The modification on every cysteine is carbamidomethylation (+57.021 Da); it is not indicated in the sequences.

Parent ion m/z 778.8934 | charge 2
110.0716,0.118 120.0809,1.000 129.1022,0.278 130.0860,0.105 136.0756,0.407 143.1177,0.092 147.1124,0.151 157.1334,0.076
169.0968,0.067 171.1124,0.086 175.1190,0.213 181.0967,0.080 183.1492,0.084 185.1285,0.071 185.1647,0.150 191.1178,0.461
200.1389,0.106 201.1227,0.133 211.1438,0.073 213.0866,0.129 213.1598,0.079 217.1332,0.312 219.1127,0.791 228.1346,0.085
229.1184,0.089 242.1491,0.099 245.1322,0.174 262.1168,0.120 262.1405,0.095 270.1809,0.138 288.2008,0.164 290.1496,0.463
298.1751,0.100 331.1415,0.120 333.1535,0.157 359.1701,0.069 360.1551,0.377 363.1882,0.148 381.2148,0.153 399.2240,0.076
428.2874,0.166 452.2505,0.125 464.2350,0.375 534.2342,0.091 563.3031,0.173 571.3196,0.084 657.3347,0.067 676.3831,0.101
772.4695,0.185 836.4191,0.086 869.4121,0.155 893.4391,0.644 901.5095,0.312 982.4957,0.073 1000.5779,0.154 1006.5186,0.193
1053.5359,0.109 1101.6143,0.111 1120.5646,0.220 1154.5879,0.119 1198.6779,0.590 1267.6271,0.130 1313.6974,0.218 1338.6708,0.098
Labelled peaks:
F immonium	120.0809
y1-H2O	129.1022
y1-NH3	130.0860
int. IG-CO	143.1177
y1	147.1124
int. IG	171.1124
int. LV-CO	185.1647
a2	191.1178
int. NI-CO	200.1389
int. VT	201.1227
int. LV	213.1598
b2	219.1127
int. NI	228.1346
int. FN	262.1168
y2	262.1405
b3	290.1496
int. IGC	331.1415
int. AFN	333.1535
y3	363.1882
y4	464.2350
b5-NH3	534.2342
y5	563.3031
y6	676.3831
y7	836.4191
y8	893.4391
y9	1006.5186
y10	1120.5646
y11	1267.6271
y12	1338.6708
Putative IDs:
1. FAAFNIGCLVTTDK, 0.99
PTMs: only the fixed ones; Chemical formula: C70H109N17O21S; Calculated monoisotopic mass: 1555.7705 Da; Error: +1.1 ppm; Explained intensity: 55%; Bond coverage: 12 of 13; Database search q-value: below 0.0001; Protein: Uncharacterized protein (PTTT1_LOCUS24177, A0A8J9TMJ5); Residues: 59-72; Organism: Phaeodactylum tricornutum; Measured neutral mass: 1555.772 Da; Stretches of unproven order: F1-A2

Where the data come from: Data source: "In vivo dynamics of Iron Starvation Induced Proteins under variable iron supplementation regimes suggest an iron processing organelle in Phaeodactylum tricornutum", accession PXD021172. Sample organism: Phaeodactylum tricornutum. Recorded for this sample: material: cells. The protease here was trypsin. Mass spectrometer: Q Exactive Plus.